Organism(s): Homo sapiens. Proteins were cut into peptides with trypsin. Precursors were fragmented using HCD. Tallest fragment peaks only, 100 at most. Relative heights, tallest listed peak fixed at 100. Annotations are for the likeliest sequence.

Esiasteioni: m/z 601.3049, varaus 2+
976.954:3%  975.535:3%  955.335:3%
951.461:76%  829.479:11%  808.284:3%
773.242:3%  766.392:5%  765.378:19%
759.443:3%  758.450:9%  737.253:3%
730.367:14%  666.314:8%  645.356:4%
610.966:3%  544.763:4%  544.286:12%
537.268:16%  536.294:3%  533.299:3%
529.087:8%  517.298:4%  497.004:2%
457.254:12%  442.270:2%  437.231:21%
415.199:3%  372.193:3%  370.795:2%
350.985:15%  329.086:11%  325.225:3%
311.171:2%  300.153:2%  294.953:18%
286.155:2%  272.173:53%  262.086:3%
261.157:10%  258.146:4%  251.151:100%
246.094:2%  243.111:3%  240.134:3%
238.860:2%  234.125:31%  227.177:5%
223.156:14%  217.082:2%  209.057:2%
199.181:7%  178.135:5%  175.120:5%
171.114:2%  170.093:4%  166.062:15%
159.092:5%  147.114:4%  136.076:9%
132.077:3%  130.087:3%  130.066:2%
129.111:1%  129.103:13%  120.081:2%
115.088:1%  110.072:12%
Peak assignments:
* 147.11 = y1
* 261.16 = y2
* 537.27 = y4
* 666.31 = y5
* 765.38 = y6
* 951.46 = y7
* 544.76 = y8++
* 251.15 = b2
* 437.23 = b3
* 536.29 = b4
* 129.10 = y1-H2O
* 130.09 = y1-NH3
* 223.16 = a2
* 286.16 = int WV
* 415.20 = int WVE
* 110.07 = imm. H
* 120.08 = imm. F
* 159.09 = imm. W
Sequence: LHWVEFQ[+0.9840]NK - 95%
Theoretical neutral mass: 1200.5928 Da | Error: +2.1 ppm | Residues the ladder does not order: F6-Q7